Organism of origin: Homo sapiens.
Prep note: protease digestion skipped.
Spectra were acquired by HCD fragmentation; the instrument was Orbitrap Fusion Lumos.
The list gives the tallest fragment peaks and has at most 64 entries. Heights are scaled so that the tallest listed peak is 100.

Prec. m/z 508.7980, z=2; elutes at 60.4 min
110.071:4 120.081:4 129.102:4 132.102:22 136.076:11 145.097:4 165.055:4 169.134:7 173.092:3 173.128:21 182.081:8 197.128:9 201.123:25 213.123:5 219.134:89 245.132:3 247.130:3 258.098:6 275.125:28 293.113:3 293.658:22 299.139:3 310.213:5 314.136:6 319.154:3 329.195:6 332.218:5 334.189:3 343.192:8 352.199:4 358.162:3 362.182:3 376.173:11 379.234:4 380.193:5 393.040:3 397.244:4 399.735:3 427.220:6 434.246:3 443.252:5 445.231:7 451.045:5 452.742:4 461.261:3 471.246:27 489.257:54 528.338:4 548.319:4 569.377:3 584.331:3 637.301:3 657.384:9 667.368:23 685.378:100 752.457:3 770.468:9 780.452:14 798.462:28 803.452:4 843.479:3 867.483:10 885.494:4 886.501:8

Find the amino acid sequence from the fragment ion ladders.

With m/z 508.7980 and charge 2+, the precursor has a neutral mass of 1015.581 Da.

y series, read from the C-terminus, starting from water plus a proton (19.018):
y1 132.102: +113.084 = L/I
y2 219.134: +87.032 = S
y3 332.218: +113.084 = L/I
y5 528.338: +196.120 = a gap that could be P + V
Beyond the last y ion, up to the whole peptide (MH+): 488.25 = a gap, not read here

b series (read from the N-terminus; start 1.007, a proton):
b2 275.125: +274.118 = perhaps H + H
b3 376.173: +101.048 = T
b4 489.257: +113.084 = L/I
b6 685.378: +196.121 = a gap that could be P + V
b7 798.462: +113.084 = L/I
b8 885.494: +87.032 = S
Step from the final b ion to the whole peptide (MH+ - H2O): 113.08 = L/I

Result: [274.118 Da]TL[196.121 Da]LSL, incomplete where a mass is shown. I and L are not distinguished.

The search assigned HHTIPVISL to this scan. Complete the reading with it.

274.118: HH, 274.118 by calculation
196.121: PV, 196.121 by calculation
Its calculated mass is 1015.581 Da, and the precursor gives 1015.581.

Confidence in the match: 0.99
Assignments:
immonium H: 110.071
y1: 132.102
internal PV-CO: 169.134
internal PV: 197.128
y2-H2O: 201.123
y2: 219.134
b4^2: 245.132
a2: 247.130
b2: 275.125
b5^2: 293.658
internal IPV: 310.213
y3: 332.218
b6-H2O^2: 334.189
b6^2: 343.192
internal HTI: 352.199
b3-H2O: 358.162
b3: 376.173
internal PVIS: 397.244
b7^2: 399.735
b8-H2O^2: 434.246
b8^2: 443.252
a4: 461.261
b4-H2O: 471.246
b4: 489.257
y5: 528.338
a6: 657.384
b6-H2O: 667.368
b6: 685.378
a7: 770.468
b7-H2O: 780.452
b7: 798.462
b8-H2O: 867.483
b8: 885.494